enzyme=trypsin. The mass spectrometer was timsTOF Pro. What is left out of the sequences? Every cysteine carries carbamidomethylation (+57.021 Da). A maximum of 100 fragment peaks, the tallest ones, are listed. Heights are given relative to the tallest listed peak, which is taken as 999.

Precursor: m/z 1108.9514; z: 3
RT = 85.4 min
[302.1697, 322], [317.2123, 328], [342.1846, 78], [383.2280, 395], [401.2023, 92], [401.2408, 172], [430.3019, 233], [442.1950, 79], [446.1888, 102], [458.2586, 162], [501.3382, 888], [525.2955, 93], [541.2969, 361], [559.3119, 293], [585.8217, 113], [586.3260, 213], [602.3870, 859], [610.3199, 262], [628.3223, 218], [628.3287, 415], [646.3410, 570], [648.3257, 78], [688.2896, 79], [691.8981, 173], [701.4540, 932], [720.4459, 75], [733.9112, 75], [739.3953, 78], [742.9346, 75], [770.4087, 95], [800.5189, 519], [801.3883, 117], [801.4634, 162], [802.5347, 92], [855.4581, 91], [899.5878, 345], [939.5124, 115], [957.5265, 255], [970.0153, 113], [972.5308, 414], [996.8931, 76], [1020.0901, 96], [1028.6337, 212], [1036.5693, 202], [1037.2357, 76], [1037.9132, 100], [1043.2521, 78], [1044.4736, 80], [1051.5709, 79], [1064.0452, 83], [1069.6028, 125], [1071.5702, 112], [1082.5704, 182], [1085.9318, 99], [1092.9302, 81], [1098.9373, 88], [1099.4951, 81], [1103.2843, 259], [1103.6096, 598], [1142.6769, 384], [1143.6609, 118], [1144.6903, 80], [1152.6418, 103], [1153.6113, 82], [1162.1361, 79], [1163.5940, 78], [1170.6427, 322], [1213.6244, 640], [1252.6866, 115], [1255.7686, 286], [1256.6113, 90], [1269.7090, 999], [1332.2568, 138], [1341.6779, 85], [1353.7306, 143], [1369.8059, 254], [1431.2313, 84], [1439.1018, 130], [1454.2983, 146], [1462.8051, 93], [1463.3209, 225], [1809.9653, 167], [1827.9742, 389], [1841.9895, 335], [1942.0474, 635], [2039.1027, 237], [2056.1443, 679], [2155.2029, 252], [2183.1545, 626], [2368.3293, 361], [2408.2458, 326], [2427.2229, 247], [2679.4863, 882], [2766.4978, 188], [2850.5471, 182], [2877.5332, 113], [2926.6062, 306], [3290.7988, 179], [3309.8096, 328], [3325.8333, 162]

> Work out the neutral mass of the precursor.
By the relation M = (m/z − 1.00728) × 3, M is 3323.832 Da.

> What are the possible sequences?
TVTVGTSPTINVVLTQDTQNLNEVVVTALGIK (0.99)

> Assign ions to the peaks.
1269.7090 (b13), 701.4540 (y7), 501.3382 (y5), 2679.4863 (y25), 602.3870 (y6), 2056.1443 (y19), 2183.1545 (b21), 1103.6096 (p-NH3^3+ iso1), 646.3410 (b7), 800.5189 (y8), 628.3287 (b7-H2O), 383.2280 (b4-H2O), 1827.9742 (b18), 1142.6769 (y11), 541.2969 (b6-H2O), 2368.3293 (y22), 899.5878 (y9), 1841.9895 (y17), 317.2123 (y3), 2408.2458 (b23-H2O), 302.1697 (b3), 1170.6427 (b12), 559.3119 (b6), 1255.7686 (y12), 1103.2843 (p-NH3^3+), 957.5265 (b10), 1369.8059 (y13), 2155.2029 (y20), 2039.1027 (y19-NH3), 430.3019 (y4), 1028.6337 (y10), 2766.4978 (y26), 2850.5471 (y27-NH3), 401.2408 (b4), 1809.9653 (b18-H2O), 458.2586 (b5), 1454.2983 (y28-NH3^2+), 1069.6028 (y20-NH3^2+), 939.5124 (b10-H2O), 1252.6866 (b13-NH3), 2877.5332 (b28-H2O), 1071.5702 (b11), 1152.6418 (b12-H2O), 446.1888 (int. TQDT), 1462.8051 (y28^2+), 1153.6113 (b12-NH3)

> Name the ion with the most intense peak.
The annotation at m/z 1269.7090 is b13, which stands for the first 13 residues (TVTVGTSPTINVV), charge 1+.

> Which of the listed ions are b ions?
b3, b4, b5, b6, b7, b10, b11, b12, b13, b18 and b21.

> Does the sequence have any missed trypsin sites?
None present.

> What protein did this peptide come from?
TonB-linked outer membrane protein, SusC/RagA family (SAMN05444388_10231, A0A1M5IDF3), residues 75 to 106.